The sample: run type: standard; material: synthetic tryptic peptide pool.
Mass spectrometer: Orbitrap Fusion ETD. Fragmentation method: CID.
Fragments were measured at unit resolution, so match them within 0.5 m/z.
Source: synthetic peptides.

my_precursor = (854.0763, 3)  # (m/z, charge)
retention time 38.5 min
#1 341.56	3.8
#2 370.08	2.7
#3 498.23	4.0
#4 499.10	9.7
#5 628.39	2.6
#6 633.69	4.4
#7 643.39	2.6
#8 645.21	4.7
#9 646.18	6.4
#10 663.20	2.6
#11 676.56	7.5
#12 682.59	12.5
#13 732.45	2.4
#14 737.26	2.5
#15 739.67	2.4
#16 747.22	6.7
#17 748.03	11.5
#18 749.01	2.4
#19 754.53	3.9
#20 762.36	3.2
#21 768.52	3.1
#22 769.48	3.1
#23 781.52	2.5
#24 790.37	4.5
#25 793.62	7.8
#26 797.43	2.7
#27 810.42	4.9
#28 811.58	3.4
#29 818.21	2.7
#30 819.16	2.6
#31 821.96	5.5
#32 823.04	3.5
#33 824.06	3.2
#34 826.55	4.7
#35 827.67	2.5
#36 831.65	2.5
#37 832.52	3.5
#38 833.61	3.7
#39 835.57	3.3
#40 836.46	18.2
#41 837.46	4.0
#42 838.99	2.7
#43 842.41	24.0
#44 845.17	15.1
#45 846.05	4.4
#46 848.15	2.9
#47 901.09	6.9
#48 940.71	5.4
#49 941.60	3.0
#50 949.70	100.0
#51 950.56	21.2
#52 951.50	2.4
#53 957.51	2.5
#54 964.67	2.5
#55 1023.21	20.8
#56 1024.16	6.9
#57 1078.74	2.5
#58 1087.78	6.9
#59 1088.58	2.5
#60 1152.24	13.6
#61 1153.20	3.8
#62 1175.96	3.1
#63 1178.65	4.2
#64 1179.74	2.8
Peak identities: 797.43 -> y6, 901.09 -> y15^2, 949.70 -> y16^2, 1023.21 -> y17^2, 1152.24 -> y19^2, 663.20 -> b5, 498.23 -> b4-H2O, 499.10 -> b4-NH3, 682.59 -> y5 or y17^3
Suggested sequence: QEEEFPSQSFPVWTADHLKER, probability 90%
Mods: none
Theoretical neutral mass: 2559.2030 Da
Explained intensity: 38%
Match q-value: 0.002
Observed mass: 2559.207 Da
Residues whose order the peaks leave open: Q1-E2, S7-A15, D16-R21